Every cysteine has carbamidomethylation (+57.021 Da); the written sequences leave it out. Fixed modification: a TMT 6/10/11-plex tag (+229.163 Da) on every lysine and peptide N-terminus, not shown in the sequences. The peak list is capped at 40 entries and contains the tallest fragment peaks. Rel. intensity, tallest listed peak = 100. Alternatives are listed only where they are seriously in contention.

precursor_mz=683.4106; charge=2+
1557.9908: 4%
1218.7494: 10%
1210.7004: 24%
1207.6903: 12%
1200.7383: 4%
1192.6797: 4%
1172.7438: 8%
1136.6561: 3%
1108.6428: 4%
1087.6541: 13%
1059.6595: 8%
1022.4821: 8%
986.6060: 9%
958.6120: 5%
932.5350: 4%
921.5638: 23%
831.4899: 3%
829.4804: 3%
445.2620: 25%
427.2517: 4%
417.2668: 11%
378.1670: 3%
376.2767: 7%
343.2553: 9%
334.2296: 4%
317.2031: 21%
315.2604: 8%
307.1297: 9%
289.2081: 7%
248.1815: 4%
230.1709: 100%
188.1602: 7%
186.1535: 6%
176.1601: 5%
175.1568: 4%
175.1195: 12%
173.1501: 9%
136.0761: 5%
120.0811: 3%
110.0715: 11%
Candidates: {"SQPSKTLF": "almost certain, 98%"}
Modified residues: only the fixed ones
Chemical formula: C57[13C]8H106N12[15N]2O17
Monoisotopic mass: 1364.8069 Da
Intensity explained: 57%
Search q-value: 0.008
Observed mass: 1364.807 Da
Termini: one end was not made by the enzyme
Order taken from the database: P3-K5
Peak labels:
- 120.0811: imm F
- 230.1709: intact tag
- 289.2081: a1
- 317.2031: b1
- 417.2668: a2
- 427.2517: b2-H2O
- 445.2620: b2
- 921.5638: y6
- 958.6120: a5
- 986.6060: b5
- 1059.6595: a6
- 1087.6541: b6
- 1172.7438: a7
- 1200.7383: b7

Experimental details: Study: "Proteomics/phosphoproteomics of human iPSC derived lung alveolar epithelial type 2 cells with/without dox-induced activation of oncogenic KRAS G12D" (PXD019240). The sample was prepared from Homo sapiens. Conditions of this sample: strain: iPSC line with NKX2-1 GFP and SFTPC tdTomato reporters; material: iPSC-derived alveolar epithelial type 2 cells; genotype: doxycycline-inducible KRAS G12D in AAVS1; extract: whole proteome; tmt mix: doxycycline vs vehicle. Protease for the digest: trypsin. Instrument for these spectra: Q Exactive HF-X. Peaks come from MaxQuant's processed lists, in which most multiply charged fragments are given as 1+.